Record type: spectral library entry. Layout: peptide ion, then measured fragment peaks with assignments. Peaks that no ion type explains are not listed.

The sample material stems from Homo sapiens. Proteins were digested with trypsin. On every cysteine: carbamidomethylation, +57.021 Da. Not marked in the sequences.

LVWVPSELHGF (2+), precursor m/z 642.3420
213.156 3 b2
286.157 4 internal VW
360.164 16 y3
393.694 12 y7^2+
399.239 30 b3
427.218 5 internal PSEL
443.225 2 y8^2+
470.314 3 a4
473.253 5 y4
498.309 3 b4
564.277 21 internal PSELH
595.364 2 b5
602.291 7 y5
621.296 10 internal PSELHG
689.327 5 y6
768.369 8 y7-H2O
786.380 100 y7
885.453 18 y8
1071.526 21 y9
Chance of being right: 0.99